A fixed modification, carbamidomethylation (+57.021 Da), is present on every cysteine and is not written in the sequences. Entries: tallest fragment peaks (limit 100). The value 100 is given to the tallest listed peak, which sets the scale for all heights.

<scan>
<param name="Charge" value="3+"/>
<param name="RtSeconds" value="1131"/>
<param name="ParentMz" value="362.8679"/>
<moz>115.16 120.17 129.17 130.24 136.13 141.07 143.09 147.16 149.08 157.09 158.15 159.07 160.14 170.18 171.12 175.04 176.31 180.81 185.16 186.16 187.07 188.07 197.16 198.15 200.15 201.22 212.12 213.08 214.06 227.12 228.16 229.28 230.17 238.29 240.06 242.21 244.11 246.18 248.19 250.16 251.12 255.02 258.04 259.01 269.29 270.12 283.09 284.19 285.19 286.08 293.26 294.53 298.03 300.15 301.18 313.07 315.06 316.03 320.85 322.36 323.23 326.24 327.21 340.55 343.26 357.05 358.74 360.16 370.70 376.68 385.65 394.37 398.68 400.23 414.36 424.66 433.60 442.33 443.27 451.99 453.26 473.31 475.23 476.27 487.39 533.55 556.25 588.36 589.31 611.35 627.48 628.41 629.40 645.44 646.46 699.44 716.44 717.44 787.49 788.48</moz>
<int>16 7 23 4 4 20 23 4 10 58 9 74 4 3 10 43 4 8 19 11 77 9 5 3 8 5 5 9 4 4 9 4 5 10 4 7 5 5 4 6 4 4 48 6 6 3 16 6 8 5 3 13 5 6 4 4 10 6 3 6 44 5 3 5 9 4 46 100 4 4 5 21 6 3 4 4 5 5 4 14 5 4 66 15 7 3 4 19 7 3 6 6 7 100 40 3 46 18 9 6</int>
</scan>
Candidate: LADAAGLDGKR [99%]
Modified residues: none | Molecular formula: C45H79N15O16 | Theoretical neutral mass: 1085.5829 Da | Error: -1.0 ppm | Share of listed intensity explained: 52% | Bonds covered: 8 of 10 | Stretches of unproven order: L1-A2, G9-K10
Assignments:
- y1, 175.04
- y3, 360.16
- y4, 475.23
- y4(2+), 238.29
- y5, 588.36
- y5(2+), 294.53
- y6, 645.44
- y6(2+), 323.23
- y7, 716.44
- y7(2+), 358.74
- y8, 787.49
- y8(2+), 394.37
- y9(2+), 451.99
- b2, 185.16
- b3, 300.15
- b5, 442.33
- y1-18 or a2, 157.09
- y3-17 or a4, 343.26
- y4+i, 476.27
- y5+i, 589.31
- y6+i, 646.46
- y7+i, 717.44
- y8+i, 788.48

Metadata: The sample was prepared from Methylorubrum extorquens PA1. The peptides result from digestion with trypsin. Acquisition: HCD on Orbitrap Fusion. Fragment masses are of low resolution, good to about 0.5 m/z.